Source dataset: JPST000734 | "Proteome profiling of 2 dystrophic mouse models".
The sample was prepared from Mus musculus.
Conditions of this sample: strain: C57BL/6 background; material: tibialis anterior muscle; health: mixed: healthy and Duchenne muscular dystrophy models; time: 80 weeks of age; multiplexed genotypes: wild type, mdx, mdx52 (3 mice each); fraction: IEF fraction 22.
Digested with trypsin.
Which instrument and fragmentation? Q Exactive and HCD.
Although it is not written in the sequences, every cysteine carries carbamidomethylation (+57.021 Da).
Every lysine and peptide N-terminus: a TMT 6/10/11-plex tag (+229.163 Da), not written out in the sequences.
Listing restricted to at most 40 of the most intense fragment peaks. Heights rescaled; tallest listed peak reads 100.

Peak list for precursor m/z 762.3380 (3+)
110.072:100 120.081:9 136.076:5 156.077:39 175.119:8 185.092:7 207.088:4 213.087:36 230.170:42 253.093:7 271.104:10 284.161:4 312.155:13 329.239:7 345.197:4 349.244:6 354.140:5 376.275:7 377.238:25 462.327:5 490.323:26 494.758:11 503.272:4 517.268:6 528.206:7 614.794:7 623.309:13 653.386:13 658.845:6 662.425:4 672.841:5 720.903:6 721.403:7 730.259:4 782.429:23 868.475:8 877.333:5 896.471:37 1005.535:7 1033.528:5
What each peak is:
imm(H)	110.072
imm(F)	120.081
imm(Y)	136.076
y1	156.077
int. PD-CO	185.092
int. PD	213.087
tag ion	230.170
y2-H2O	253.093
y2	271.104
int. PDV	312.155
a1	349.244
y3-CH4SO	354.140
b1	377.238
a2	462.327
b2	490.323
b6++	517.268
y5-CH4SO	528.206
b8-NH3++	614.794
b8++	623.309
b3	653.386
b9++	672.841
y7-CH4SO	730.259
b4	782.429
a5	868.475
y8-CH4SO	877.333
b5	896.471
a6	1005.535
b6	1033.528
Assignment: FIYENHPDVFSDSSM[Oxidation]DH
Assignment confidence: 99%
Calculated mass: 2283.9946 Da
Share of listed intensity explained: 87%
Backbone bonds with an ion: 10 of 16
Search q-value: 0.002
Taxon: Mus musculus
Measured neutral mass: 2283.992 Da
Specificity: one end was not made by the enzyme
Order not fixed by the main ion series: P7-D8, F10-M15